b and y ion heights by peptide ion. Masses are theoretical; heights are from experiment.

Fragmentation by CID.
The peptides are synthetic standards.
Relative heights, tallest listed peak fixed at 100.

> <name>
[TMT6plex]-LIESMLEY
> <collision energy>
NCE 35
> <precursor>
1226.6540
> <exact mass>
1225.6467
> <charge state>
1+
343.254[1] = b1
456.338[7] = b2
585.381[17] = b3
672.413[20] = b4
803.453[42] = b5
916.538[55] = b6
1045.580[100] = b7
END

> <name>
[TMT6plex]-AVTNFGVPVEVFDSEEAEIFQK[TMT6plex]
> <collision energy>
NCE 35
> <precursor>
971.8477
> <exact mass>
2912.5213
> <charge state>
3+
301.207[2] = b1
326.205[2] = y3++
376.276[31] = y1
400.276[5] = b2
447.268[2] = y5++
482.787[1] = y6++
501.323[3] = b3
504.334[22] = y2
547.308[3] = y7++
615.366[4] = b4
651.403[47] = y3
655.346[3] = y9++
712.859[3] = y10++
762.435[10] = b5
764.487[19] = y4
786.393[4] = y11++
819.456[8] = b6
835.927[6] = y12++
893.529[18] = y5
900.449[6] = y13++
918.525[100] = b7
949.983[11] = y14++
964.567[12] = y6
998.509[3] = y15++
1015.577[2] = b8
1048.043[4] = y16++
1076.554[19] = y17++
1093.609[8] = y7
1114.646[11] = b9
1150.088[3] = y18++
1207.110[9] = y19++
1222.652[5] = y8
1243.688[6] = b10
1257.634[2] = y20++
1307.168[3] = y21++
1309.684[2] = y9
1342.757[10] = b11
1424.711[2] = y10
1489.825[4] = b12
1571.779[1] = y11
1604.852[1] = b13
1820.927[2] = b15
END

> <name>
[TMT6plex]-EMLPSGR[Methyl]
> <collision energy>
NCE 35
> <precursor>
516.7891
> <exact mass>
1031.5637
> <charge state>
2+
189.135[16] = y1
246.156[3] = y2
333.188[2] = y3
359.213[35] = b1
430.241[39] = y4
490.253[44] = b2
543.325[20] = y5
603.337[100] = b3
674.365[55] = y6
700.390[3] = b4
787.422[28] = b5
844.444[39] = b6
END

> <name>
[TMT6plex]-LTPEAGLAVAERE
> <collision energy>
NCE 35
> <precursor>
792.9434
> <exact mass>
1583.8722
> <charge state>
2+
304.162[10] = y2
343.254[29] = b1
433.204[2] = y3
444.302[35] = b2
458.248[2] = y9++
504.241[7] = y4
522.770[1] = y10++
541.355[7] = b3
571.296[3] = y11++
603.310[7] = y5
621.820[7] = y12++
670.397[91] = b4
674.347[12] = y6
719.417[47] = b12++
741.434[12] = b5
798.456[12] = b6
844.452[12] = y8
911.540[12] = b7
915.489[35] = y9
982.577[23] = b8
1044.532[5] = y10
1081.646[21] = b9
1141.585[100] = y11
1152.683[9] = b10
1242.632[48] = y12
1281.725[12] = b11
END

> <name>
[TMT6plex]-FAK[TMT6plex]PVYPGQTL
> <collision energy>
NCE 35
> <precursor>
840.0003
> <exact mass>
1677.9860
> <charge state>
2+
377.239[5] = b1
448.276[4] = b2
501.331[18] = b5++
515.282[52] = y5
582.863[43] = b6++
631.389[3] = b7++
659.900[19] = b8++
678.346[26] = y6
723.929[89] = b9++
774.453[55] = b10++
777.414[4] = y7
805.534[53] = b3
874.467[14] = y8
902.586[2] = b4
1001.655[36] = b5
1164.718[100] = b6
1231.725[5] = y9
1302.762[5] = y10
1318.792[3] = b8
1446.851[1] = b9
END

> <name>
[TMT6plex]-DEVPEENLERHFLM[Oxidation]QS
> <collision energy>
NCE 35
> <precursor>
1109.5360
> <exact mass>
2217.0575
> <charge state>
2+
345.197[30] = b1
474.240[60] = b2
573.308[70] = b3
789.391[20] = b11++
799.404[20] = b5
862.926[30] = b12++
919.468[70] = b13++
928.446[30] = b6
934.456[20] = y7
937.441[10] = y15++
992.985[30] = b14++
1042.489[30] = b7
1057.015[100] = b15++
1284.616[30] = b9
1290.626[10] = y10
1419.669[10] = y11
1440.717[20] = b10
1645.764[50] = y13
1873.875[10] = y15
END